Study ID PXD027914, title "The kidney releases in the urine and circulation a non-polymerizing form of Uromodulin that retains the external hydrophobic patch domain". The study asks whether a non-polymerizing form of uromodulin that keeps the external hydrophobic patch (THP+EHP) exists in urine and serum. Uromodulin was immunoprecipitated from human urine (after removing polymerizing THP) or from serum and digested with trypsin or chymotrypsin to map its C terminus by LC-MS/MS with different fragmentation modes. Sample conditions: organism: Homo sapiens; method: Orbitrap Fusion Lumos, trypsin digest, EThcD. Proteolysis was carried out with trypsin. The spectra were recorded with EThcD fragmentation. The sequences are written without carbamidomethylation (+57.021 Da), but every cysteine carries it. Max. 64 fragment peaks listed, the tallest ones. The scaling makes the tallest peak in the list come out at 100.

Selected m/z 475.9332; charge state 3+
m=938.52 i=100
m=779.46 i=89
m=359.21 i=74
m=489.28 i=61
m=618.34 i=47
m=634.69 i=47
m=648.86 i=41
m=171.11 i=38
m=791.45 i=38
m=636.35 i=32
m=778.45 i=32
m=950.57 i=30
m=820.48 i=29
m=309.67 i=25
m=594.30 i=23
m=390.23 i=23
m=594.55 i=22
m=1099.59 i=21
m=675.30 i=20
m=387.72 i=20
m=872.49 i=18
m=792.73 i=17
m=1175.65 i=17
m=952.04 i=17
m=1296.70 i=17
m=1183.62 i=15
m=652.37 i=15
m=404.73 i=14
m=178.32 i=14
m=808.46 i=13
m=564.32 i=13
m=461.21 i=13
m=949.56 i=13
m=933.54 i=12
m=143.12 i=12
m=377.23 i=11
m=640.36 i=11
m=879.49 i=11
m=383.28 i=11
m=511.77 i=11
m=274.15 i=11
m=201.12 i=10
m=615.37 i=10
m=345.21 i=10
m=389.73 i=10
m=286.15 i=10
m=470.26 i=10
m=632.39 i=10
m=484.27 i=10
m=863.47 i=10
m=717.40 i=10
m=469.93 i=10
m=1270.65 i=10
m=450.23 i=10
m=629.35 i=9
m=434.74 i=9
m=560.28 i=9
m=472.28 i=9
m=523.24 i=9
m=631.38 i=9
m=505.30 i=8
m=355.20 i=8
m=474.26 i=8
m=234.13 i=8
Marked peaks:
y5: 505.30
y6 +F: 652.37
y7++ +G: 355.20
y8 +V: 808.46
y8++: 404.73
y9 +A: 879.49
z5: 489.28
z6 +F: 636.35
z9 +AVG: 863.47
z12 +AIQ: 1175.65
b5++: 274.15
b6 +A: 618.34
b6++: 309.67
b7 +V: 717.40
b7++: 359.21
b8++ +G: 387.72
b10++ +FT: 511.77
c5: 564.32
c8 +AVG: 791.45
c9 +F: 938.52
c12 +TGS: 1183.62
c13 +L: 1296.70
c13++: 648.86
precursor-H2O+++: 469.93
int. AV-CO: 143.12
int. AV: 171.11
int. SL: 201.12
precursor-H2O+++ M+1: 470.26
Best match: HPAIQAVGFTGSLK 99%
Modified residues: none | Chemical formula: C65H104N18O18 | Matched intensity: 53% | Residues whose order the peaks leave open: H1-P2, A3-Q5, G11-S12
Likely interfering peptide: RIIPCLDVDNGR (3+), giving b3 383.28, y4 461.21, y5 560.28, b5 640.36, y6 675.30